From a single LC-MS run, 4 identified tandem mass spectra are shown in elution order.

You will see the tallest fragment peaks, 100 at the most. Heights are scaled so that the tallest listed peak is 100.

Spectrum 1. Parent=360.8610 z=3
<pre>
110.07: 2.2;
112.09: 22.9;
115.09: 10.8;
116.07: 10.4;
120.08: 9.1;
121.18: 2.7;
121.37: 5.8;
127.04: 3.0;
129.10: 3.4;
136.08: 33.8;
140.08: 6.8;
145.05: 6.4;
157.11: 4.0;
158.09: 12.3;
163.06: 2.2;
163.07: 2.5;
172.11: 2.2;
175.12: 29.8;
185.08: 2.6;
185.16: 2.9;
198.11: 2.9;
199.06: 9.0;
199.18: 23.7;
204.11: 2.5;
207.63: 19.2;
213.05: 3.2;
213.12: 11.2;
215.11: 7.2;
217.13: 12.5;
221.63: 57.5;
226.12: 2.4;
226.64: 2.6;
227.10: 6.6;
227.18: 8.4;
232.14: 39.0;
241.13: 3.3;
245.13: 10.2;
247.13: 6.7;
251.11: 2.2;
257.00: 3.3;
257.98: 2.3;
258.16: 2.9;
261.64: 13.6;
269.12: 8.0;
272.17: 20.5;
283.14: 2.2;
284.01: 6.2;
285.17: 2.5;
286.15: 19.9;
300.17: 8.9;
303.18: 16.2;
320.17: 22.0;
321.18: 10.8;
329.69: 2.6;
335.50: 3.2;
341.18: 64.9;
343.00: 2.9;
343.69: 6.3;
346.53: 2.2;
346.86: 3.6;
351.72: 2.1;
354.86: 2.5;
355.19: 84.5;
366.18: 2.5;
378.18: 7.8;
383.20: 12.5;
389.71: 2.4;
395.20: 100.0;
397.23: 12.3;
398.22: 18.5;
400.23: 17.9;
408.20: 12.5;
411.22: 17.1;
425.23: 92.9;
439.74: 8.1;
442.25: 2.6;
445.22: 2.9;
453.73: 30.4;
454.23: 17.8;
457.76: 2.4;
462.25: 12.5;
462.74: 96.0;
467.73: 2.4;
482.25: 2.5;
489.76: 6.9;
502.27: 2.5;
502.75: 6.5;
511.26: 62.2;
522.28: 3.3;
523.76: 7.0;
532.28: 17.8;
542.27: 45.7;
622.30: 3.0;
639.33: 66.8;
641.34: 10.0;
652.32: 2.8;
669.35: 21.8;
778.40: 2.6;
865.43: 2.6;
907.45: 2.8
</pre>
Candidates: {"RERPFYGR": 0.99}
Interpreted peaks: y1 +R = 175.12; y2 +G = 232.14; y3 +Y = 395.20; y3++ = 198.11; y4 +F = 542.27; y5 +P = 639.33; y5++ = 320.17; y6++ +R = 398.22; y7++ +E = 462.74; b2 +RE = 286.15; b3 +R = 442.25; b3++ = 221.63; b5++ +PF = 343.69; b6++ +Y = 425.23; b7++ +G = 453.73; y1-H2O = 157.11; y1-NH3 = 158.09; y2-NH3 = 215.11; y3-NH3 = 378.18; y5-NH3 = 622.30; y6-NH3 = 778.40; y6-NH3++ = 389.71; y7-NH3 = 907.45; y7-NH3++ = 454.23; b2-NH3 = 269.12; b3-NH3++ = 213.12; b4-NH3 = 522.28; b4-NH3++ = 261.64; b5-NH3 = 669.35; b7-NH3++ = 445.22; a2 = 258.16; precursor-H2O+++ = 354.86; precursor-NH3+++ = 355.19; int. PF-CO = 217.13; int. PF = 245.13; int. ERP = 383.20; imm R-NH3 = 112.09; imm F = 120.08; imm Y = 136.08

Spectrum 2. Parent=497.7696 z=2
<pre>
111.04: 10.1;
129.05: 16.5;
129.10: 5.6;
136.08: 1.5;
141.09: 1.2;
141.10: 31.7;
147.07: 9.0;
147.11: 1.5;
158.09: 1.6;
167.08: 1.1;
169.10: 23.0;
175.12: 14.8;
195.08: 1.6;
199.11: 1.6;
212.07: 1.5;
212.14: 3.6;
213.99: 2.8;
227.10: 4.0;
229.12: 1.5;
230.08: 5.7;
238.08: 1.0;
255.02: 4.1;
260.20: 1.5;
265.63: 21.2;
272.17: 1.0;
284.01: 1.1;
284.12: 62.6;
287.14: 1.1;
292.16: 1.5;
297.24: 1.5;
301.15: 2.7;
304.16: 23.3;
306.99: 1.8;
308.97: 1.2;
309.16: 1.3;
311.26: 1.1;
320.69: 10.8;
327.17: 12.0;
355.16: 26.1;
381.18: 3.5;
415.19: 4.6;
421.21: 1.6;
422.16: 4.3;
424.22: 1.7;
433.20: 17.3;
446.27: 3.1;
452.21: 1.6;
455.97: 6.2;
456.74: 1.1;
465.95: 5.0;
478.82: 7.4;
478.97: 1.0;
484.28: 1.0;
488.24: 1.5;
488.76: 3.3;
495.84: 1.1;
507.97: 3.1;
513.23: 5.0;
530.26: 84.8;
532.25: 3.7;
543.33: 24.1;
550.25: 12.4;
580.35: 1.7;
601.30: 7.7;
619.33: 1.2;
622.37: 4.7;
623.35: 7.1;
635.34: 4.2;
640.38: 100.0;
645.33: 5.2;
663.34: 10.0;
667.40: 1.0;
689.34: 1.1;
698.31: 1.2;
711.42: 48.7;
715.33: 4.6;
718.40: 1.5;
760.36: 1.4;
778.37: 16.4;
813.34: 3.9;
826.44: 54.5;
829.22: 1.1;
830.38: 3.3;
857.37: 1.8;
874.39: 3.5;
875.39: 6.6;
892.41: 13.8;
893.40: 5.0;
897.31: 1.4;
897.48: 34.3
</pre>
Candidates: {"PADAPPGTIR": 0.99}
Interpreted peaks: y1 +R = 175.12; y4 +GTI = 446.27; y5 +P = 543.33; y5++ = 272.17; y6 +P = 640.38; y6++ = 320.69; y7 +A = 711.42; y8 +D = 826.44; y9 +A = 897.48; b2 +PA = 169.10; b3 +D = 284.12; b4 +A = 355.16; b5 +P = 452.21; y1-NH3 = 158.09; y6-H2O = 622.37; y6-NH3 = 623.35; a2 = 141.10; a4 = 327.17; a5 = 424.22; int. DAPP = 381.18

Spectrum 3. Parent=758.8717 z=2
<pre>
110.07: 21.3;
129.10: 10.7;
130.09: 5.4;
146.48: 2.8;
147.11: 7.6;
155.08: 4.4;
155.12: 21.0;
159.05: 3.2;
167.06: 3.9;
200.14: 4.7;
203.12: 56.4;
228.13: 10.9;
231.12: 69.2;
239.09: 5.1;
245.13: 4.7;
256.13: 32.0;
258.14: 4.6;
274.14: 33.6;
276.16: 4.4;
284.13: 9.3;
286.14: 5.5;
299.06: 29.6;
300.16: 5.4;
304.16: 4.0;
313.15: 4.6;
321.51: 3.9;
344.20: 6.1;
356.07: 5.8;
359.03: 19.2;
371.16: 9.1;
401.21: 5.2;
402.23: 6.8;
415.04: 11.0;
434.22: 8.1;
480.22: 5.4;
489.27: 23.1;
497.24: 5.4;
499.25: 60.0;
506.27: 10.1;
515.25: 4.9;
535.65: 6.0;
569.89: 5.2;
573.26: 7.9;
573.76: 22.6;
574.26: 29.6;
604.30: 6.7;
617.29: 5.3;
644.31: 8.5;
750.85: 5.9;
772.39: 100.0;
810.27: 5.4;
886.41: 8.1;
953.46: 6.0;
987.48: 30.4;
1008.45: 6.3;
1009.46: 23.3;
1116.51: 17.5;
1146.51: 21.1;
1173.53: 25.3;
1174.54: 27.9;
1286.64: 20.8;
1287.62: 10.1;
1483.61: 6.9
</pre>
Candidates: {"VMLGETNPADSKPGT": 0.99}
Interpreted peaks: y3 +PGT = 274.14; y4 +K = 402.23; y5 +S = 489.27; y6 +D = 604.30; y8 +PA = 772.39; y9 +N = 886.41; y10 +T = 987.48; y11 +E = 1116.51; y12 +G = 1173.53; y13 +L = 1286.64; b2 +VM = 231.12; b3 +L = 344.20; b4 +G = 401.21; y3-H2O = 256.13; a2 = 203.12; int. PG = 155.08; int. PAD = 284.13; int. LGE = 300.16; int. TNP = 313.15; int. PADS = 371.16; int. PADSK = 499.25; y12 isotope = 1174.54

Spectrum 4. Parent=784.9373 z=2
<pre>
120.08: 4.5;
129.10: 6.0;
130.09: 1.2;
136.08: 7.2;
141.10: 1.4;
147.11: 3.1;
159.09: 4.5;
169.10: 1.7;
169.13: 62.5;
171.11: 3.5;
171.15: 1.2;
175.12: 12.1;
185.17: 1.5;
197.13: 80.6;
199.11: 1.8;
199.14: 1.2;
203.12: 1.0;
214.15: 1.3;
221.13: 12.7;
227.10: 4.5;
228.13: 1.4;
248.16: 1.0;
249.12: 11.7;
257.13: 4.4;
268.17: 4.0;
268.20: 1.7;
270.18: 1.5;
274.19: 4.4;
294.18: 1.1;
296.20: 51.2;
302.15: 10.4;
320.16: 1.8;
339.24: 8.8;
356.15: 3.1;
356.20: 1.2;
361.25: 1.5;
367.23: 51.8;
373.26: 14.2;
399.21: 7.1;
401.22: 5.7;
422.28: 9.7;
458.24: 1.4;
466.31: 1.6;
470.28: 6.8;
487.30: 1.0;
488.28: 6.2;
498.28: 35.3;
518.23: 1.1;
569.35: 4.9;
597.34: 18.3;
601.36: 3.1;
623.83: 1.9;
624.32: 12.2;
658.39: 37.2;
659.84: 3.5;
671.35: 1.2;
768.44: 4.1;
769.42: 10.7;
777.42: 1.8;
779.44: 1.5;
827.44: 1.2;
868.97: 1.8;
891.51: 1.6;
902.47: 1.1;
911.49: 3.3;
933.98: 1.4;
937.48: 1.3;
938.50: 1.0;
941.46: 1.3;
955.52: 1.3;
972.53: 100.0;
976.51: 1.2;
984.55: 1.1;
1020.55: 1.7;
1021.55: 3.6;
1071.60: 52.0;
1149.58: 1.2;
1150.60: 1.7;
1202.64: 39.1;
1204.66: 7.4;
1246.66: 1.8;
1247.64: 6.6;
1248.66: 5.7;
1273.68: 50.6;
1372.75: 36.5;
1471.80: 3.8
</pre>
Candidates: {"PVVAMVWQGLDVVR": 0.99}
Interpreted peaks: y1 +R = 175.12; y2 +V = 274.19; y3 +V = 373.26; y4 +D = 488.28; y5 +L = 601.36; y6 +G = 658.39; y8 +WQ = 972.53; y9 +V = 1071.60; y10 +M = 1202.64; y11 +A = 1273.68; y12 +V = 1372.75; y13 +V = 1471.80; b2 +PV = 197.13; b3 +V = 296.20; b4 +A = 367.23; b5 +M = 498.28; b6 +V = 597.34; b8 +WQ = 911.49; y7-H2O = 768.44; y7-NH3 = 769.42; a2 = 169.13; a3 = 268.20; a4 = 339.24; a5 = 470.28; a6 = 569.35; int. VA = 171.11; int. VV-CO = 171.15; int. VV = 199.14; int. VVA = 270.18; int. VAM = 302.15; int. VVAM = 401.22; imm W = 159.09

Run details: This sample is of Homo sapiens origin. The experiment used HCD for fragmentation.